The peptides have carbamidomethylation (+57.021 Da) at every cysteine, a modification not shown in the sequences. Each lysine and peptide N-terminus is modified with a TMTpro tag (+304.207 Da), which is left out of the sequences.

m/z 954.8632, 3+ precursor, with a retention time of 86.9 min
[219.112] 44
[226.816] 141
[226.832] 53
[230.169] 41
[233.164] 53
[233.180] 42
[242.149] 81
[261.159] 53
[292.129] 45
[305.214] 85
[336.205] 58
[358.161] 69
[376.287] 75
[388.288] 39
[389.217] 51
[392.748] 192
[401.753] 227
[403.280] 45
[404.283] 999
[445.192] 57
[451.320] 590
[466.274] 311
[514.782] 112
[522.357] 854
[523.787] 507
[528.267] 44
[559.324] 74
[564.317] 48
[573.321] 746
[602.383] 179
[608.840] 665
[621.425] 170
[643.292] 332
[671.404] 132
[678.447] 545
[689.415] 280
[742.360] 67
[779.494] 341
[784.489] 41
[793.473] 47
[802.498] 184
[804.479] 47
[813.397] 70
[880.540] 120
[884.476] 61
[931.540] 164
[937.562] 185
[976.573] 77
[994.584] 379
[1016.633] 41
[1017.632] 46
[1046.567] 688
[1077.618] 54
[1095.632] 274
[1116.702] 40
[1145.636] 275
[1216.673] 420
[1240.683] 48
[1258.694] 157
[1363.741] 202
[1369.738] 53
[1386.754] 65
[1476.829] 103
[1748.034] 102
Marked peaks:
| m/z | ion |
|---|---|
| 219.11 | int. AF |
| 233.16 | int. FL-28 |
| 242.15 | int. LQ |
| 261.16 | int. FL |
| 292.13 | int. QY |
| 305.21 | intact tag |
| 358.16 | int. LED |
| 376.29 | a1 |
| 389.22 | int. FLQ |
| 404.28 | b1 |
| 445.19 | int. SLED |
| 451.32 | y1 |
| 522.36 | y2 |
| 528.27 | int. PTSLE |
| 602.38 | b3 |
| 621.43 | y3 |
| 643.29 | int. PTSLED |
| 671.40 | b4-18 |
| 678.45 | y4 |
| 689.42 | b4 |
| 779.49 | y5 |
| 784.49 | b5-18 |
| 802.50 | b5 |
| 880.54 | y6 |
| 931.54 | b6 |
| 937.56 | y7 |
| 976.57 | y8-18 |
| 994.58 | y8 |
| 1046.57 | b7 |
| 1077.62 | y9-18 |
| 1095.63 | y9 |
| 1145.64 | b8 |
| 1216.67 | b9 |
| 1240.68 | y10-18 |
| 1258.69 | y10 |
| 1363.74 | b10 |
| 1369.74 | y11-17 |
| 1386.75 | y11 |
| 1476.83 | b11 |
Peptide: VPTSLEDVAFLQYTGGTTGVAK (very high, 99%)
Molecular formula: C117[13C]14H210N26[15N]4O40
Error: +0.2 ppm
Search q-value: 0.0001
From protein: Long-chain-fatty-acid--CoA ligase (fadD, Q6MM42)
Organism: Bdellovibrio bacteriovorus
Observed mass: 2861.568 Da
Residues whose order the peaks leave open: P2-T3

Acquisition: The sample comes from Bdellovibrio bacteriovorus HD100. Sample conditions: strain: HD100 and K-12 MG1655; material: cell pellet; genotype: wild type; medium: Ca/HEPES buffer. The digesting enzyme was trypsin. Measurements were performed with Orbitrap Fusion Lumos as the instrument.